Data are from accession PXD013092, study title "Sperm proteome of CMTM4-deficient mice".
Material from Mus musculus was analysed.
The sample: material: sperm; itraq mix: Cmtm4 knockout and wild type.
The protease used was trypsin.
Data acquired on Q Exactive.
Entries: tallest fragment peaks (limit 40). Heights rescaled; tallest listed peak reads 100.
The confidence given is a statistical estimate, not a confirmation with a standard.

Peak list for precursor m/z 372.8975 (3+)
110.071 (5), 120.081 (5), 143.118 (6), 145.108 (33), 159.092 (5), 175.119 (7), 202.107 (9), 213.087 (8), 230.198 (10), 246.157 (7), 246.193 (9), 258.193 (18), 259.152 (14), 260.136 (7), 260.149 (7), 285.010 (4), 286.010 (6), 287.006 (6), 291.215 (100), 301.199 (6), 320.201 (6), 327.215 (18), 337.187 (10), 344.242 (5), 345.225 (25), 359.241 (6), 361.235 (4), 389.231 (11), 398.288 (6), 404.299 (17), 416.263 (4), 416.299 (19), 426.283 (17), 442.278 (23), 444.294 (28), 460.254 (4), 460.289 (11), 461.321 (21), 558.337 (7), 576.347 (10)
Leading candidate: (itraq4)-LSVPDGLK(itraq4)
Probability: 0.90
Modifications: an iTRAQ 4-plex tag on the N-terminus and an iTRAQ 4-plex tag on K8; Molecular formula: C45[13C]6H89N11[15N]2O14; Calculated mass: 1115.6794 Da; Intensity explained: 63%; Backbone bonds with an ion: 7 of 7; Species: Mus musculus; Measured neutral mass: 1115.671 Da; Stretches of unproven order: none
Peak assignments:
110.071 5 n/a
120.081 5 n/a
143.118 6 n/a
145.108 33 whole tag
159.092 5 n/a
175.119 7 n/a
202.107 9 n/a
213.087 8 int PD
230.198 10 a1
246.157 7 n/a
246.193 9 n/a
258.193 18 b1
259.152 14 n/a
260.136 7 n/a
260.149 7 n/a
285.010 4 n/a
286.010 6 n/a
287.006 6 n/a
291.215 100 y1
301.199 6 n/a
320.201 6 n/a
327.215 18 b2-H2O
337.187 10 n/a
344.242 5 n/a
345.225 25 b2
359.241 6 n/a
361.235 4 n/a
389.231 11 n/a
398.288 6 n/a
404.299 17 y2
416.263 4 n/a
416.299 19 a3
426.283 17 b3-H2O
442.278 23 n/a
444.294 28 b3
460.254 4 n/a
460.289 11 n/a
461.321 21 y3
558.337 7 y4-H2O
576.347 10 y4